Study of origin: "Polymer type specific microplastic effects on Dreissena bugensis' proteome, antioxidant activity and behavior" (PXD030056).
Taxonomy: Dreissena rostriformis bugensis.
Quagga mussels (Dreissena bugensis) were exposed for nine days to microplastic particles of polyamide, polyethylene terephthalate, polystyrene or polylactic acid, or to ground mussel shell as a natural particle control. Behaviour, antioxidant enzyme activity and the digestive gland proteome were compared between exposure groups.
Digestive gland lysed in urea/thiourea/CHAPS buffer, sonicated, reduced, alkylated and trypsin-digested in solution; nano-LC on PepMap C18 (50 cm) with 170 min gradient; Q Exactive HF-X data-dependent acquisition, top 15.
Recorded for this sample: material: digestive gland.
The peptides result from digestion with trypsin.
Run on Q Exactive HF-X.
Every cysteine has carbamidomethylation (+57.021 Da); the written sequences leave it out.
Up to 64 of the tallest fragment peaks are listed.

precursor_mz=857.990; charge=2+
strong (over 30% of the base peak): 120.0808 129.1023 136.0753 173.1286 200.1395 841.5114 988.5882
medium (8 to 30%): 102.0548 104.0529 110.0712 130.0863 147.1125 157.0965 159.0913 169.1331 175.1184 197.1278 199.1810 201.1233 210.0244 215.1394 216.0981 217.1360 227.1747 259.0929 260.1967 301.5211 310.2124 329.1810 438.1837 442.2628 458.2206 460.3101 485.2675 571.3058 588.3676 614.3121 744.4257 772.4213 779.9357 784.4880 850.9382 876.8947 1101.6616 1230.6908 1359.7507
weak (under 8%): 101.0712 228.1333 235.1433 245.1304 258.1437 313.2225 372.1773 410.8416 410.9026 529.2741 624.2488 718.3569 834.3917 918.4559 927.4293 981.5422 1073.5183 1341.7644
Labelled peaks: [(147.1125, "y1+ +K"), (260.1967, "y2+ +L"), (460.3101, "y4+ +SI"), (588.3676, "y5+ +Q"), (784.4880, "y7+ +PV"), (841.5114, "y8+ +G"), (988.5882, "y9+ +F"), (1101.6616, "y10+ +I"), (1230.6908, "y11+ +E"), (1359.7507, "y12+ +E"), (744.4257, "y13++ +K"), (779.9357, "y14++ +A"), (157.0965, "b1+ +(carb)-I"), (228.1333, "b2+ +A"), (485.2675, "b4+ +KE"), (614.3121, "b5+ +E"), (130.0863, "y1-NH3+"), (129.1023, "a1+"), (200.1395, "a2+"), (169.1331, "int. PV-CO"), (173.1286, "int. SI-CO"), (197.1278, "int. PV"), (199.1810, "int. IL-CO"), (201.1233, "int. SI"), (216.0981, "int. QS"), (227.1747, "int. IL"), (258.1437, "int. KE"), (259.0929, "int. EE"), (329.1810, "int. AKE"), (372.1773, "int. EEI"), (442.2628, "int. QSIL"), (458.2206, "int. AKEE"), (101.0712, "Imm-Q"), (102.0548, "Imm-E"), (120.0808, "Imm-F")]
What it could be:
1. (carb)-IAKEEIFGPVQSILK - good
Chemical formula: C79H131N19O23
Calculated monoisotopic mass: 1713.9665 Da
Bonds covered: 12 of 14
Order taken from the database: P9-V10, S12-I13